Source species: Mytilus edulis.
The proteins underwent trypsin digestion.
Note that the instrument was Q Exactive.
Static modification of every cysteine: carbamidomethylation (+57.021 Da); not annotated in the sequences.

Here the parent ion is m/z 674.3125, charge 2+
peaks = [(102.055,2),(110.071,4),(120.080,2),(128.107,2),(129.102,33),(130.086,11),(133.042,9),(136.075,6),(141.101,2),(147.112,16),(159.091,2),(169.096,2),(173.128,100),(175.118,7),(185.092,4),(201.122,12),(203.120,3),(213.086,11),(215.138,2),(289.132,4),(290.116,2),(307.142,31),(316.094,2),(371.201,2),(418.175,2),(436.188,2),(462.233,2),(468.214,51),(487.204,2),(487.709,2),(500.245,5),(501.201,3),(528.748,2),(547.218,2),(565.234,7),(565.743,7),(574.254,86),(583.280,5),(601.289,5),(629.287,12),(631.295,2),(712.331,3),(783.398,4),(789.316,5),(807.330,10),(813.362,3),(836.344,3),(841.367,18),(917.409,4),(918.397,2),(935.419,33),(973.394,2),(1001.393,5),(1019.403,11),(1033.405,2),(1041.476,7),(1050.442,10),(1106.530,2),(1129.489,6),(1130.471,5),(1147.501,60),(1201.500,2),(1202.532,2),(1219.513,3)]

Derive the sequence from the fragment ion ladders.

The uncharged mass of the precursor at m/z 674.3125 (2+) is 1346.610 Da.

With water plus a proton (19.018) as the starting point, the y ladder from the C-terminus reads:
y1 147.112: +128.094 = K
y2 307.142: +160.030 = C(+57.02)
y3 436.188: +129.046 = E
y4 565.234: +129.046 = E
y6 836.344: +271.110 = a mass that would fit D + R
y7 935.419: +99.075 = V
y8 1050.442: +115.023 = D
y9 1147.501: +97.059 = P
Last y -> MH+ (whole peptide): 200.12 = a mass that would fit L/I + S, or T + V

b ions read from the N-terminal end; the starting point is a proton (1.007):
b2 201.122: +200.115 = a mass that would fit L/I + S, or T + V
b? 783.398: +582.276 = a gap (residues unknown)
b? 1041.476: +258.078 = a mass that would fit E + E
b? 1201.500: +160.024 = C(+57.02)
Whole peptide (MH+, less water) minus the last b ion: 128.11 = K

Reading, N- to C-terminus: [gap 200.115]PDV[gap 271.110]EECK (unresolved stretches are given as masses).

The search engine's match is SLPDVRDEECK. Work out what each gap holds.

- SL: calculated 200.116, observed 200.115
- RD: calculated 271.128, observed 271.110
Whole peptide: calculated 1346.614 Da, measured 1346.610.

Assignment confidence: 99%
Ions assigned:
imm. E: 102.055
y1-H2O: 129.102
y1-NH3: 130.086
imm. C(cam): 133.042
y1: 147.112
a2: 173.128
PD-CO internal: 185.092
b2: 201.122
PD internal: 213.086
y2-H2O: 289.132
y2-NH3: 290.116
y2: 307.142
DVR internal: 371.201
y3-H2O: 418.175
y3: 436.188
y7++: 468.214
VRDE internal: 500.245
y4-H2O: 547.218
y4: 565.234
y9-NH3++: 565.743
y9++: 574.254
PDVRD internal: 583.280
b7: 783.398
y6: 836.344
y7-H2O: 917.409
y7-NH3: 918.397
y7: 935.419
b9: 1041.476
y8: 1050.442
y9-H2O: 1129.489
y9-NH3: 1130.471
y9: 1147.501
b10: 1201.500